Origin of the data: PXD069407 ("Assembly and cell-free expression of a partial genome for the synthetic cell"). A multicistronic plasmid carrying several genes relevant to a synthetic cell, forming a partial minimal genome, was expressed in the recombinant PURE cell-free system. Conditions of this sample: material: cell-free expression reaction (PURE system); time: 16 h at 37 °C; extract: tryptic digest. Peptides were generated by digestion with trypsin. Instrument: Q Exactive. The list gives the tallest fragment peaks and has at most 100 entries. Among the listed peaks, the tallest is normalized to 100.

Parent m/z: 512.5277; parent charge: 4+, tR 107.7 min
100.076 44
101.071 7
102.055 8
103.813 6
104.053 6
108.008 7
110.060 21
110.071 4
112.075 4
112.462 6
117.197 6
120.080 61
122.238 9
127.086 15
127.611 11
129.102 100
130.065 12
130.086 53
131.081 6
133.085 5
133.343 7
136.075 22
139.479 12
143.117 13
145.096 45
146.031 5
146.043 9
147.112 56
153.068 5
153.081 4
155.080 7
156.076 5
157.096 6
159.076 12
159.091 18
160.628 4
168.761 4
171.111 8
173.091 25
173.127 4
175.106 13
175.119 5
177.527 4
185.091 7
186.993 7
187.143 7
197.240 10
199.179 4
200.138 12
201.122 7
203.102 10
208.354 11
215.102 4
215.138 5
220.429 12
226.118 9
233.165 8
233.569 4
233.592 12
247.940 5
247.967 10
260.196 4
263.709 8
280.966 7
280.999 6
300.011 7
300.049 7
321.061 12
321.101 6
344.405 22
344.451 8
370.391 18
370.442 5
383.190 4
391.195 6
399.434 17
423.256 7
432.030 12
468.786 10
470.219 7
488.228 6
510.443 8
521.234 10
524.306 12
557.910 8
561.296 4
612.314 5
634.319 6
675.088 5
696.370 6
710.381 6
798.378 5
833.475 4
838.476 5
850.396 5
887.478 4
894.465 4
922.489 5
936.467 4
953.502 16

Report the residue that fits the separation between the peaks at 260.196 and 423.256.
Observed 163.060, residue mass 163.063, matched to tyrosine (Y).

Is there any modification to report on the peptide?
Modifications to report: none.

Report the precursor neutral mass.
2046.082 Da, i.e. (m/z − 1.00728) × 4.

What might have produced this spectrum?
ATTGLFKDFIDKWTYIK
Confidence: 99%

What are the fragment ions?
[(120.080, "imm F"), (129.102, "y1-18"), (130.086, "y1-17"), (136.075, "imm Y"), (145.096, "a2"), (147.112, "y1"), (155.080, "b2-18"), (159.091, "imm W"), (173.091, "b2"), (260.196, "y2"), (391.195, "int FKD"), (423.256, "y3"), (524.306, "y4"), (710.381, "y5"), (838.476, "y6"), (887.478, "y14^2"), (936.467, "y7-17"), (953.502, "y7")]

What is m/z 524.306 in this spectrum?
Ion: y4. m/z: 524.306. Corresponds to the last 4 residues (TYIK), charge 1+.

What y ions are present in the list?
y1, y2, y3, y4, y5, y6, y7 and y14.

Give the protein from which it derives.
DNA polymerase (2, P03680, Bacillus phage), residues 355 to 371.